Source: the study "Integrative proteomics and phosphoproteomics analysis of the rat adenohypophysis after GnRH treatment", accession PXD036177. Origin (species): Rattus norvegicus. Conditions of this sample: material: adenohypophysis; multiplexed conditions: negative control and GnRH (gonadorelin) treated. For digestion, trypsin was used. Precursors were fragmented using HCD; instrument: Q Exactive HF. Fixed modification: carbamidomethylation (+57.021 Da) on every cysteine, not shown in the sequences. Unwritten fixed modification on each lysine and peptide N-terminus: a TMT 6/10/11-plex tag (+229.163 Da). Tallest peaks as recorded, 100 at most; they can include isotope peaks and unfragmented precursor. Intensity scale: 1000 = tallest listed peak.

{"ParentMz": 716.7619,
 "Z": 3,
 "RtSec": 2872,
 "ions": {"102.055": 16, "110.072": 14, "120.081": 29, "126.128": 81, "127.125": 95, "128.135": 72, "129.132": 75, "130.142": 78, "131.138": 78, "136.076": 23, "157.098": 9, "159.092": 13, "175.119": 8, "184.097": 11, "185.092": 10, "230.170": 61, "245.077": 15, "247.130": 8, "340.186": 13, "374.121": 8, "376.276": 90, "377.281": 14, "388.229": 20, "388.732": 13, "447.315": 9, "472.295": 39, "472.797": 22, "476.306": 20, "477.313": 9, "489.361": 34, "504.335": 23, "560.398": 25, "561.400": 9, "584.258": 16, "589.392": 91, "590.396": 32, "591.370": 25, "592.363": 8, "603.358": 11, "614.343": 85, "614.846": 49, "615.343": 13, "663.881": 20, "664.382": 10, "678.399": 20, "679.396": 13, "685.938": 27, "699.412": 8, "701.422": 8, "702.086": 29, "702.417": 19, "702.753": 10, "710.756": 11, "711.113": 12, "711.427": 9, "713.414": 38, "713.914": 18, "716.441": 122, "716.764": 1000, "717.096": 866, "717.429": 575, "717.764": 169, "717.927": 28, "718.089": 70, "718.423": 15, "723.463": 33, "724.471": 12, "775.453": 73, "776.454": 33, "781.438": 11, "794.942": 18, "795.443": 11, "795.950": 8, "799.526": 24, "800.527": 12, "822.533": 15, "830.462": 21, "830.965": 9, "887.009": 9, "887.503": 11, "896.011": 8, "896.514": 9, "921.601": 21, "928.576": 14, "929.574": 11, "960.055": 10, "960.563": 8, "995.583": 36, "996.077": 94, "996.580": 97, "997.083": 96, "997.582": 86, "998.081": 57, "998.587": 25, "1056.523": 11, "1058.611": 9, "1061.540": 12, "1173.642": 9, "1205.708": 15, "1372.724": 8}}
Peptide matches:
  KTVTAMDVVYALK, carrying a sodium ion in place of a proton (+21.982 Da) at an undetermined site, probability 90%
Source protein: Histone H4 (H4c2, P62804); Position in protein: 80-92; Organism: Rattus norvegicus; Measured neutral mass: 2147.264 Da
Peak labels: {"126.128": "reporter ion", "127.125": "reporter ion", "128.135": "reporter ion", "129.132": "reporter ion", "130.142": "reporter ion", "131.138": "reporter ion", "136.076": "immonium Y", "230.170": "intact tag", "376.276": "y1", "377.281": "y1 isotope", "489.361": "y2", "560.398": "y3", "561.400": "y3 isotope", "614.343": "b7^2", "614.846": "b7^2 isotope", "615.343": "b7^2 2nd isotope", "663.881": "b8^2", "664.382": "b8^2 isotope", "710.756": "prec-18^3", "713.414": "b9^2", "713.914": "b9^2 isotope", "716.764": "prec^3", "717.096": "prec^3 isotope", "717.429": "prec^3 2nd isotope", "717.764": "prec^3 3rd isotope", "723.463": "y4", "724.471": "y4 isotope", "781.438": "y12^2", "794.942": "b10^2", "795.443": "b10^2 isotope", "795.950": "b10^2 2nd isotope", "822.533": "y5", "830.462": "b11^2", "830.965": "b11^2 isotope", "887.009": "b12^2", "921.601": "y6", "1058.611": "y7"}